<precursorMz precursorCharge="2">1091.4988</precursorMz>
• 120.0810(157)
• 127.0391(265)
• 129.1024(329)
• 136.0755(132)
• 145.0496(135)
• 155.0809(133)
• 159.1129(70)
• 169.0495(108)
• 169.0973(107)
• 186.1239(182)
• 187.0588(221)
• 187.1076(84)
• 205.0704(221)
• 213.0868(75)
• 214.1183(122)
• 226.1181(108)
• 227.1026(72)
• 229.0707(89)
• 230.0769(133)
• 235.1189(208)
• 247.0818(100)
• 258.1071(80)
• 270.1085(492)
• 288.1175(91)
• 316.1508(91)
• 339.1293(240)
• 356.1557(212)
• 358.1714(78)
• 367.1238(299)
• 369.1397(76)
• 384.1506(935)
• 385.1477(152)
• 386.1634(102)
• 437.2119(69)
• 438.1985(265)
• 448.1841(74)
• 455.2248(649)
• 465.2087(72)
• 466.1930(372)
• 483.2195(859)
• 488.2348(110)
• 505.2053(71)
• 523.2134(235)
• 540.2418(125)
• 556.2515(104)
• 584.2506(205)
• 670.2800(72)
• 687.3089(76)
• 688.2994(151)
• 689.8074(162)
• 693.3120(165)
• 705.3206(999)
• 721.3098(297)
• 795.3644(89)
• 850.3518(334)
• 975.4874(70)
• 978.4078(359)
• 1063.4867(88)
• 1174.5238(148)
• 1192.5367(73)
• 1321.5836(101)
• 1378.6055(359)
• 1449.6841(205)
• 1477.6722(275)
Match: SVEMHHEQLTEGVPGDNVGF
Match confidence: 0.99
Mods: none; Calculated mass: 2180.9797 Da; Precursor error: +1.5 ppm; Cleavages seen: 10 of 19; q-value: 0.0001; Cleavage: one end was not made by the enzyme
Annotation: 120.0810 -> imm(F); 159.1129 -> a2; 169.0973 -> b2-H2O; 187.1076 -> b2; 270.1085 -> internal-PGD; 288.1175 -> internal-TEG; 316.1508 -> b3; 384.1506 -> internal-PGDN; 483.2195 -> internal-PGDNV; 540.2418 -> internal-PGDNVG; 556.2515 -> a5; 584.2506 -> b5; 687.3089 -> y7-H2O; 688.2994 -> y7-NH3; 689.8074 -> b12^2+; 693.3120 -> a6; 705.3206 -> y7; 721.3098 -> b6; 850.3518 -> b7; 978.4078 -> b8; 1174.5238 -> b10-H2O; 1192.5367 -> b10; 1321.5836 -> b11; 1378.6055 -> b12; 1449.6841 -> a13; 1477.6722 -> b13

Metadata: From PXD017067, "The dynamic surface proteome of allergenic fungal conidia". Conditions of this sample: organism: Alternaria alternata; material: resting conidia. Proteolysis: trypsin. MS/MS acquired on Q Exactive.